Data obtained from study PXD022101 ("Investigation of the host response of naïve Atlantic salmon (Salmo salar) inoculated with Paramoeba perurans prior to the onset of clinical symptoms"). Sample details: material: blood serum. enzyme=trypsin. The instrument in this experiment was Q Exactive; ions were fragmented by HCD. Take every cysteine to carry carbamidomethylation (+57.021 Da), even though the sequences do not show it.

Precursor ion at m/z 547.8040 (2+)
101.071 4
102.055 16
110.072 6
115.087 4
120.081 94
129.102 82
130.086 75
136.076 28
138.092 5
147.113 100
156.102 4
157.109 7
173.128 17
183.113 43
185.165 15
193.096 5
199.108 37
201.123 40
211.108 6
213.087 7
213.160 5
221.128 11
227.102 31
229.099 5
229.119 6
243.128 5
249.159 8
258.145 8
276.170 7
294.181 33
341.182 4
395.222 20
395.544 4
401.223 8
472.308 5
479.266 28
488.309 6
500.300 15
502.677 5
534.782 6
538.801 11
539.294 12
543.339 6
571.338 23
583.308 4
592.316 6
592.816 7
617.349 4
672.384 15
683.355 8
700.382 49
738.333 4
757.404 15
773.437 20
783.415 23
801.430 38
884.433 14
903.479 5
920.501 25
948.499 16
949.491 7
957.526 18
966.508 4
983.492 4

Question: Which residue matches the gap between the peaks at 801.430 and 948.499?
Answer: Measured gap 147.069 versus residue mass 147.068: a match to phenylalanine (F).

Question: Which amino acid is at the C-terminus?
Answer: Lysine, K.

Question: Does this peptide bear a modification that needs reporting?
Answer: No.

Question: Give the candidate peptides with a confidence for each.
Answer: RMIVAETFK
Conf.: firm
Competing matches: none found

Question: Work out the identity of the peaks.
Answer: 102.06: immonium E | 120.08: immonium F | 129.10: y1-H2O | 130.09: y1-NH3 | 147.11: y1 | 185.17: int IV-CO | 213.16: int IV | 276.17: y2-H2O | 294.18: y2 | 401.22: b7 2+ | 472.31: a4 | 500.30: b4 | 538.80: precursor-H2O 2+ | 539.29: precursor-NH3 2+ | 543.34: a5 | 571.34: b5 | 672.38: a6 | 683.36: b6-NH3 | 700.38: b6 | 773.44: a7 | 783.42: b7-H2O | 801.43: b7 | 920.50: y8-H2O | 948.50: b8